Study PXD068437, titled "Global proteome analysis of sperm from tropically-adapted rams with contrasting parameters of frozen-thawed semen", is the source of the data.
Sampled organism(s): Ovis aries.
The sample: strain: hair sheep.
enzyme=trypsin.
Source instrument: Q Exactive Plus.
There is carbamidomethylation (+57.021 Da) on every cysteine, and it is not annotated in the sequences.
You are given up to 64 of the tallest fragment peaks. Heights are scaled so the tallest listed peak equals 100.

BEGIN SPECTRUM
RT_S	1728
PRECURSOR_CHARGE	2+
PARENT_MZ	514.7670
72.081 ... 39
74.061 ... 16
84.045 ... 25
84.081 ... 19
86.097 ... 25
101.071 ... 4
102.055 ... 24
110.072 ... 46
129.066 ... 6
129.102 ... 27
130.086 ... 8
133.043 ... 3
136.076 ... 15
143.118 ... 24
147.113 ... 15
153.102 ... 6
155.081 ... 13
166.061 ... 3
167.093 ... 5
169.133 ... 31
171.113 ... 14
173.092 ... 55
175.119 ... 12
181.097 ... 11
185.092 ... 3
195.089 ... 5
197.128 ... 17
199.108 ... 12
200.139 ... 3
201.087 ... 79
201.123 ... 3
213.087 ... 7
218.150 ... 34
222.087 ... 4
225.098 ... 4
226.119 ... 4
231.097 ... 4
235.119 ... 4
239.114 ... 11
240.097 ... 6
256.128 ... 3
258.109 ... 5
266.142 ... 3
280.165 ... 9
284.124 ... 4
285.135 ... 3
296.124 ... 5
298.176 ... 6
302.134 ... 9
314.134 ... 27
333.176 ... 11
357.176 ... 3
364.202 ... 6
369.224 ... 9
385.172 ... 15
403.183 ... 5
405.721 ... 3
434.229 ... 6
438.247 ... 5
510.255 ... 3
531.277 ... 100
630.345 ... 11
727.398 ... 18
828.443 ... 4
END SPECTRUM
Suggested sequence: AETPVPTDAK
Reliability: 0.99
PTMs: none
Molecular formula: C44H73N11O17
Monoisotopic mass: 1027.5186 Da
Share of listed intensity explained: 74%
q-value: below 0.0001
Taxon: Ovis aries
Measured neutral mass: 1027.519 Da
Order not fixed by the main ion series: A1-E2
Annotated peaks:
- 72.081: immonium V
- 74.061: immonium T
- 84.045: immonium E-H2O
- 84.081: immonium K-NH3
- 102.055: immonium E
- 129.102: y1-H2O
- 130.086: y1-NH3
- 147.113: y1
- 169.133: internal PV-CO
- 171.113: internal TP-CO
- 173.092: a2
- 181.097: internal TP-H2O
- 197.128: internal PV
- 199.108: internal TP
- 200.139: y2-H2O
- 201.087: b2
- 201.123: y2-NH3
- 213.087: internal ET-H2O
- 218.150: y2
- 231.097: internal ET
- 266.142: y5^2
- 280.165: internal TPV-H2O
- 284.124: b3-H2O
- 296.124: internal PTD-H2O
- 298.176: internal TPV
- 302.134: b3
- 314.134: internal PTD
- 333.176: y3
- 364.202: y7^2
- 385.172: internal PTDA
- 405.721: y8-H2O^2
- 434.229: y4
- 510.255: internal PVPTD
- 531.277: y5
- 630.345: y6
- 727.398: y7
- 828.443: y8